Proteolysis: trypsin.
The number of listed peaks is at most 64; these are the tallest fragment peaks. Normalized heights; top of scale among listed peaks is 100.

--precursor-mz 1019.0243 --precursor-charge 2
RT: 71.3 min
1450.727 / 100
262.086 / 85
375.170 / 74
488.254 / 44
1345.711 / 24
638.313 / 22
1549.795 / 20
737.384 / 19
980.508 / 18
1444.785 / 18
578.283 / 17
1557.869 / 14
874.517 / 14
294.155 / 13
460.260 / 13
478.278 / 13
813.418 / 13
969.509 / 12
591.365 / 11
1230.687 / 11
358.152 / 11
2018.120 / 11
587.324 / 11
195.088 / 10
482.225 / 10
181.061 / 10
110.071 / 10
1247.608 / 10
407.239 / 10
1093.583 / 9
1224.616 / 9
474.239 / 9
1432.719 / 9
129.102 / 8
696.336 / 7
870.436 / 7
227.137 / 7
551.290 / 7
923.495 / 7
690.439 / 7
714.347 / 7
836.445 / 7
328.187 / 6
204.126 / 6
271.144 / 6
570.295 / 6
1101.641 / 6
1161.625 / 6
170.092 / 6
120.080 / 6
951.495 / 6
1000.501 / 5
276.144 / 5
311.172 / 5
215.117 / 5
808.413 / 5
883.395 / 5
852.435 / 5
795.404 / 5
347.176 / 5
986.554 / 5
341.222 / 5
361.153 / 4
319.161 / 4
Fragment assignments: 129.102: y1-H2O | 262.086: b2 | 311.172: b3-CH4SO | 319.161: y3 | 347.176: a3 | 375.170: b3 | 460.260: a4 | 482.225: y4 | 488.254: b4 | 570.295: b5-NH3 | 587.324: b5 | 638.313: y6 | 737.384: y7 | 795.404: b7-H2O | 813.418: b7 | 836.445: y8 | 980.508: y10 | 1093.583: y11 | 1432.719: y14-H2O | 1450.727: y14 | 1549.795: y15
Leading candidate: NM[Oxidation]IIVPEMIGSVVGVYN[Deamidated]GK
Est. probability: 95%
Modified residues: oxidation on M2 and deamidation on N17; Theoretical neutral mass: 2036.0322 Da